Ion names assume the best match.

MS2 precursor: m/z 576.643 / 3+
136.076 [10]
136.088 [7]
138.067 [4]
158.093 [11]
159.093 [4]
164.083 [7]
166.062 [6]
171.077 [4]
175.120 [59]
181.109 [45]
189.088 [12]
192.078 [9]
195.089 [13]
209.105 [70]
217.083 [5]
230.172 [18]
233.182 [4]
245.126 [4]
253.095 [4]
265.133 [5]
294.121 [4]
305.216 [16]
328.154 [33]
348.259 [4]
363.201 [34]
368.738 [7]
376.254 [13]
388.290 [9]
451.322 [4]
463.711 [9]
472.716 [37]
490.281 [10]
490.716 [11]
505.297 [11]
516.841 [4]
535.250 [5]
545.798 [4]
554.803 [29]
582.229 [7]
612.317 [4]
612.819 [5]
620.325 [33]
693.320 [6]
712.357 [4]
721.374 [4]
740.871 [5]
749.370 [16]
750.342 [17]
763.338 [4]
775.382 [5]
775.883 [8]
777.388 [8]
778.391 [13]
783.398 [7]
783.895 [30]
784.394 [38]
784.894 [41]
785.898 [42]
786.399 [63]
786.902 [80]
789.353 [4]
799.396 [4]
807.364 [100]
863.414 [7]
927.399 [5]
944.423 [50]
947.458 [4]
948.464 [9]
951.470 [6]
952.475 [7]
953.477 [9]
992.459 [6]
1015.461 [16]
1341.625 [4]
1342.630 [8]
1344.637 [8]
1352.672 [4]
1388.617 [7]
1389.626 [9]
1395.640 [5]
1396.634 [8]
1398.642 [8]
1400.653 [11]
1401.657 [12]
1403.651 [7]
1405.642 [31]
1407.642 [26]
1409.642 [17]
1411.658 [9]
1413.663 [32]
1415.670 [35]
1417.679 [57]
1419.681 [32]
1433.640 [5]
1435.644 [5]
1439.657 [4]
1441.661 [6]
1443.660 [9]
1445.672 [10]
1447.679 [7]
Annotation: 158.093 y(1)-NH3+ | 175.120 y(1)+ | 305.216 tag ion | 348.259 a(1)+ | 368.738 y(3)++ | 376.254 b(1)+ | 490.281 y(5)++ | 505.297 b(2)+ | 545.798 y(6)-H2O++ | 554.803 y(6)++ | 612.317 y(7)++ | 612.819 y(7)++ M+1 | 620.325 b(3)+ | 721.374 a(4)+ | 749.370 b(4)+ | 863.414 b(5)+ | 992.459 b(6)+ | 1352.672 y(8)+
Peptide matches:
  (+304.21)-AEDENEK(+304.21)ER	very likely
Mods: a TMTpro tag on the N-terminus and a TMTpro tag on K7 | Intensity explained: 15% | Cleavages seen: 7 of 8 | Protein: Proteasome adapter and scaffold protein ECM29 (Ecpas, Q6PDI5) | Taxon: Mus musculus

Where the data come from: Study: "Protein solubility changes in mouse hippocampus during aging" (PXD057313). Species of origin: Mus musculus. Experimental condition: run type: fraction series; material: hippocampus; fraction: 12. Protease for the digest: trypsin. Tandem mass spectra were obtained on Orbitrap Exploris 480 by means of HCD fragmentation.